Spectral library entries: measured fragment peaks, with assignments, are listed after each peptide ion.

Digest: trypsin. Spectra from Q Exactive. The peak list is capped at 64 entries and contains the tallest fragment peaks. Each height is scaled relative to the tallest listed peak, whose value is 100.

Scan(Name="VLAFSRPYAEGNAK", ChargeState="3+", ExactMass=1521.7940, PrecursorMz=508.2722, masses=[110.072, 120.081, 129.066, 129.102, 130.086, 136.076, 141.066, 145.097, 147.113, 157.134, 159.092, 169.061, 170.118, 172.072, 173.092, 173.129, 175.119, 185.129, 185.165, 187.087, 191.118, 197.128, 200.139, 201.123, 204.772, 204.778, 204.783, 213.160, 215.139, 217.082, 218.150, 219.113, 221.096, 225.124, 226.119, 243.134, 243.145, 260.139, 284.197, 288.134, 288.203, 297.155, 313.150, 315.166, 389.214, 462.245, 504.278, 633.320, 655.828, 694.353, 722.360, 780.389, 793.399, 822.446, 849.412, 908.483, 922.442, 951.487, 979.463, 1065.508, 1092.542, 1093.502, 1136.549, 1164.544], heights=[5, 32, 5, 63, 26, 14, 4, 6, 32, 8, 5, 2, 2, 2, 9, 6, 13, 4, 100, 5, 15, 20, 5, 5, 5, 10, 3, 34, 28, 5, 21, 4, 2, 5, 5, 6, 2, 14, 2, 16, 14, 2, 4, 2, 10, 9, 13, 14, 11, 6, 4, 23, 4, 5, 8, 6, 10, 4, 12, 5, 5, 14, 9, 6], ion=["", "imm(F)", "", "y1-H2O", "y1-NH3", "imm(Y)", "", "", "y1", "internal-LA-CO", "", "", "", "internal-GN", "", "", "", "internal-LA", "a2", "", "internal-AF-CO", "", "y2-H2O", "y2-NH3", "", "", "", "b2", "", "", "y2", "internal-AF", "", "", "", "", "", "", "b3", "", "", "", "", "y3-NH3", "y4", "internal-AFSR", "", "", "y12²⁺", "", "", "", "", "", "y8", "", "", "", "", "", "y10", "", "", ""])
Confidence: almost certain, 99%

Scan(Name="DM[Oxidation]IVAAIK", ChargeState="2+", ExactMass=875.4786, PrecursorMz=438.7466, masses=[69.071, 70.066, 72.082, 74.061, 84.045, 84.081, 86.097, 88.040, 101.024, 110.072, 120.081, 124.040, 129.102, 130.086, 136.039, 136.076, 147.113, 148.043, 154.050, 157.134, 159.077, 164.034, 171.077, 171.113, 175.119, 176.038, 181.061, 182.045, 185.165, 197.129, 199.071, 210.025, 212.021, 213.160, 221.059, 225.025, 227.021, 233.132, 235.108, 239.114, 242.150, 242.186, 246.043, 249.124, 256.166, 260.197, 263.070, 266.150, 277.118, 284.161, 284.197, 312.155, 327.239, 331.234, 355.234, 365.218, 376.154, 402.271, 406.748, 468.318, 501.340, 553.300, 614.424, 691.382], heights=[4, 11, 10, 5, 5, 21, 100, 7, 4, 10, 3, 3, 33, 29, 1, 3, 46, 2, 4, 7, 2, 4, 20, 3, 3, 3, 5, 85, 6, 2, 21, 1, 3, 6, 2, 5, 4, 2, 7, 2, 16, 3, 17, 3, 3, 18, 39, 2, 2, 3, 15, 4, 10, 12, 23, 1, 6, 21, 2, 3, 27, 4, 24, 3], ion=["", "", "imm(V)", "", "", "imm(K-NH3)", "imm(L/I)", "a1", "", "", "", "", "y1-H2O", "y1-NH3", "", "", "y1", "", "", "", "", "", "", "internal-VA", "", "", "", "", "internal-IV-CO", "", "b2-CH4SO", "", "", "internal-IV", "", "", "", "", "", "", "internal-VAA", "y2-H2O", "", "", "internal-AAI", "y2", "b2", "", "", "", "internal-IVA", "b3-CH4SO", "", "y3", "internal-IVAA", "", "b3", "y4", "precursor-CH4SO²⁺", "", "y5", "b6-CH4SO", "y6", ""])
Confidence: almost certain, 99%

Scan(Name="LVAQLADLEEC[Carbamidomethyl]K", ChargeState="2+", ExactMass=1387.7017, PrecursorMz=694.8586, masses=[101.072, 102.056, 104.054, 110.072, 113.739, 120.066, 120.081, 129.066, 129.103, 130.065, 130.087, 136.076, 143.118, 147.113, 159.113, 169.098, 171.113, 172.290, 175.120, 183.077, 185.092, 185.165, 191.118, 199.181, 200.103, 201.123, 204.282, 204.288, 204.292, 204.297, 210.026, 213.160, 215.140, 227.176, 229.119, 231.098, 233.165, 243.134, 247.075, 255.146, 261.160, 272.172, 284.198, 298.140, 299.172, 304.329, 307.144, 313.187, 360.158, 397.209, 412.256, 418.176, 436.186, 565.229, 678.313, 793.341, 801.374, 864.378, 916.402, 977.462, 1029.483, 1088.491, 1105.517, 1176.556], heights=[14, 11, 12, 18, 3, 13, 29, 3, 20, 3, 8, 11, 5, 14, 12, 10, 4, 3, 17, 10, 3, 92, 3, 5, 38, 13, 28, 6, 7, 5, 3, 57, 3, 11, 11, 3, 5, 3, 25, 3, 4, 100, 8, 13, 9, 6, 20, 13, 15, 8, 4, 12, 11, 11, 23, 18, 3, 42, 4, 32, 4, 11, 3, 28], ion=["imm(Q)", "imm(E)", "", "", "", "", "", "", "y1-H2O", "", "y1-NH3", "", "internal-VA-CO", "y1", "", "", "internal-VA", "", "", "", "", "a2", "", "", "internal-AQ", "internal-DL-CO", "", "", "", "", "", "b2", "internal-LE-CO", "", "internal-DL", "", "", "internal-LE", "", "", "", "", "b3", "", "internal-VAQ", "", "y2", "internal-AQL", "", "", "b4", "y3-H2O", "y3", "y4", "y5", "y6", "", "y7", "", "y8", "", "y9-NH3", "y9", "y10"])
Confidence: almost certain, 99%